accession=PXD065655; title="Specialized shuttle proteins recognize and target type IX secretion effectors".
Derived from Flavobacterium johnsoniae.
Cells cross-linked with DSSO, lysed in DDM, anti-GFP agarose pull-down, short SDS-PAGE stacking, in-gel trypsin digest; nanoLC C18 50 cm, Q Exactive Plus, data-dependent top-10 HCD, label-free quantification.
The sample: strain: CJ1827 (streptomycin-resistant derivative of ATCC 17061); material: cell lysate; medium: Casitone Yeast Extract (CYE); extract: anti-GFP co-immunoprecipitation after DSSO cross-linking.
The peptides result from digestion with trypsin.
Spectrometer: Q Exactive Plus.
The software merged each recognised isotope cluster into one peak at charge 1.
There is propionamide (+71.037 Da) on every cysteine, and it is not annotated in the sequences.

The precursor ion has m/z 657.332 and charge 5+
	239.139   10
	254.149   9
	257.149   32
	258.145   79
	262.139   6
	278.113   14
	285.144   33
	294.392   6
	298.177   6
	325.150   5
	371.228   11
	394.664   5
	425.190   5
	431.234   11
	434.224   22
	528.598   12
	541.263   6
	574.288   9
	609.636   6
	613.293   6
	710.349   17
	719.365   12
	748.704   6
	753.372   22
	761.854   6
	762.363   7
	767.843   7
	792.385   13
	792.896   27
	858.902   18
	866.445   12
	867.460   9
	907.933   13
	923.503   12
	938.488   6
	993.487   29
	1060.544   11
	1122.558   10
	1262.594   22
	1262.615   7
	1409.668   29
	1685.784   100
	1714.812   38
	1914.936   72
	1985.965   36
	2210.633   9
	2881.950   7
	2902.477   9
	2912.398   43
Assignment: SGILPVTQDESGLATVMGHEVSHALANHGAQR
Estimated confidence: 90%
Modifications: none; Elemental formula: C138H224N44O47S; Intensity explained: 44%; Peptide ends: one end was not made by the enzyme; Order not fixed by the main ion series: S1-I3, P5-S11, G12-L13, T15-V16, G18-A24, A26-H28, G29-R32
Marked peaks:
258.145 → b3
298.177 → int. PVT
371.228 → b4
431.234 → y4
528.598 → y15³⁺
541.263 → int. PVTQD
719.365 → y21³⁺
753.372 → y7
792.385 → y15²⁺
866.445 → y8
993.487 → y19²⁺
1714.812 → y16
1914.936 → y18
1985.965 → y19
2912.398 → y28